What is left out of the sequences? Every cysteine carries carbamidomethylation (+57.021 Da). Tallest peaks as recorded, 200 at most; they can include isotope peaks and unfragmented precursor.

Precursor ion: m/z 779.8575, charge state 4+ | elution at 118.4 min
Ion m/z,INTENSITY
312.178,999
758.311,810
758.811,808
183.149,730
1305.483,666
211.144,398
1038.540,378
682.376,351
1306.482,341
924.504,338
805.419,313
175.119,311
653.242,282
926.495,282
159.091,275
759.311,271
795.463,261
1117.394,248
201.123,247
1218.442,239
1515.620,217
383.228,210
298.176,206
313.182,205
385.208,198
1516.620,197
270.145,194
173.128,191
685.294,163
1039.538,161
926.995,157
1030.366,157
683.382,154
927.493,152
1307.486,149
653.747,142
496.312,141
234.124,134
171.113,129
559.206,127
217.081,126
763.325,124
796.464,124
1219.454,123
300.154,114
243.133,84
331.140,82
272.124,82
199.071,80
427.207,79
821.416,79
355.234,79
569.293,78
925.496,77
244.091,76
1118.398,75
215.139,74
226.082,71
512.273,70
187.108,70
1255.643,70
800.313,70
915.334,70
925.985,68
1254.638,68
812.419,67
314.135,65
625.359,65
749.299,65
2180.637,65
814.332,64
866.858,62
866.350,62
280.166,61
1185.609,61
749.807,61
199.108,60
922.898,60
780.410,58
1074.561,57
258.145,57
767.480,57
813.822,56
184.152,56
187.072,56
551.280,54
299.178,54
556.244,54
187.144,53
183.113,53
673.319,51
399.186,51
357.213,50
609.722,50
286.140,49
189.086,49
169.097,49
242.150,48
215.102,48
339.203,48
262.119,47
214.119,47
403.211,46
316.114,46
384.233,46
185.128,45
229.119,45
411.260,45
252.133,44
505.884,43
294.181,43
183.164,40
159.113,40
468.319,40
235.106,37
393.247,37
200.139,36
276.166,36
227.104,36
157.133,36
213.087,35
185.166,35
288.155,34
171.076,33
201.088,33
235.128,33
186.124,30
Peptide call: IPTAIEGLENFSLSEPISTSDDDEEDHR
Probability: 0.98
Other candidates: none in contention
Formula: C131H202N34O54
Matched intensity: 80%
Bond coverage: 23 of 27
Protein match: Cytoplasmic protein (SPO3566, Q5LMJ7)
Protein positions: 204-231
Residues the ladder does not order: I1-P2, T3-A4, S14-E15, P16-I17
Labelled peaks:
175.119 y1
312.178 y2
427.207 y3
556.244 y4
685.294 y5
800.313 y6
915.334 y7
1030.366 y8
1117.394 y9
559.206 y9(2+)
1218.442 y10
609.722 y10(2+)
1305.483 y11
653.242 y11(2+)
1515.620 y13
758.311 y13(2+)
505.884 y13(3+)
866.350 y15(2+)
922.898 y16(2+)
211.144 b2
383.228 b4
496.312 b5
625.359 b6
682.376 b7
795.463 b8
924.504 b9
1038.540 b10
1185.609 b11
749.299 y13-H2O(2+)
813.822 y14-H2O(2+)
814.332 y14-NH3(2+)
294.181 b3-H2O
1254.638 b12-H2O
1255.643 b12-NH3
183.149 a2
355.234 a4
468.319 a5
157.133 internal AI-CO
171.076 internal ST-H2O
171.113 internal GL
173.128 internal SL-CO
183.113 internal SL-H2O
185.128 internal AI
187.072 internal EG
189.086 internal ST
199.071 internal SE-H2O
199.108 internal PT
201.123 internal SL
215.139 internal IE-CO
217.081 internal SE
226.082 internal EN-H2O
227.104 internal EP
234.124 internal NF-CO
235.106 internal FS
243.133 internal IE
244.091 internal EN
252.133 internal PTA-H2O
262.119 internal NF
270.145 internal PTA
280.166 internal PIS-H2O
288.155 internal SLS
298.176 internal PIS
300.154 internal IEG
314.135 internal SEP
512.273 internal PTAIE
569.293 internal PTAIEG
184.152 a2 13C
235.128 internal NF-CO 13C
299.178 internal PIS 13C
313.182 y2 13C
384.233 b4 13C
653.747 y11(2+) 13C
683.382 b7 13C
749.807 y13-H2O(2+) 13C
758.811 y13(2+) 13C
759.311 y13(2+) 13C2
796.464 b8 13C
866.858 y15(2+) 13C
1039.538 b10 13C
1118.398 y9 13C
1219.454 y10 13C
1306.482 y11 13C
1307.486 y11 13C2
1516.620 y13 13C

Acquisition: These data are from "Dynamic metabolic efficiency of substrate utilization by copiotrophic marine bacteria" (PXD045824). The study covers Alteromonas macleodii and Ruegeria pomeroyi DSS-3. Recorded for this sample: strain: DSS-3; material: cells; medium: acetate. For digestion, trypsin was used. The spectra were recorded on Orbitrap Fusion.